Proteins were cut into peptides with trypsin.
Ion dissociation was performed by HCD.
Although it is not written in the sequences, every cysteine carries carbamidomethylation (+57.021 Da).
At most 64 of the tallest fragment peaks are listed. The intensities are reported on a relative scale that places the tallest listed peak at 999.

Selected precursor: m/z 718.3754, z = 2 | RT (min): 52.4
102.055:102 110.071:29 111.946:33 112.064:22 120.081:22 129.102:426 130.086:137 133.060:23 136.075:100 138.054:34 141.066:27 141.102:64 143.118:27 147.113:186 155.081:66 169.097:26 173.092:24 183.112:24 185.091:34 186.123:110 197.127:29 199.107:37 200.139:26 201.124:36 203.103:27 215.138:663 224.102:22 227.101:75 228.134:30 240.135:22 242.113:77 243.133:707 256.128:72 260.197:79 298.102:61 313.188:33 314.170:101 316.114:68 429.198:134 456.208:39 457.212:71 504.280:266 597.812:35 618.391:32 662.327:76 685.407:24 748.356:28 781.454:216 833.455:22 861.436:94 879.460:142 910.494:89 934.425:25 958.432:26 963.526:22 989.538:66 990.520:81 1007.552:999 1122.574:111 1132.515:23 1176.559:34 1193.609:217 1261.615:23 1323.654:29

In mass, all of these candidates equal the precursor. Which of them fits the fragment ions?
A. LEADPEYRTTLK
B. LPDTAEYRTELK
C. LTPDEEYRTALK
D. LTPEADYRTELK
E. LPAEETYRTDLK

The peptide is LEADPEYRTTLK (A).

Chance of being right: 99%
Annotated peaks: y1 = 147.113, y2 = 260.197, y5 = 618.391, y6 = 781.454, y7 = 910.494, y8 = 1007.552, y8++ = 504.280, y9 = 1122.574, y10 = 1193.609, b2 = 243.133, b3 = 314.170, b4 = 429.198, b10 = 1176.559, y1-H2O = 129.102, y1-NH3 = 130.086, y8-H2O = 989.538, y8-NH3 = 990.520, a2 = 215.138, int. TT-H2O = 185.091, int. PE-CO = 199.107, int. TT = 203.103, int. PE = 227.101, int. EAD-H2O = 298.102, int. EAD = 316.114, imm E = 102.055, imm Y = 136.075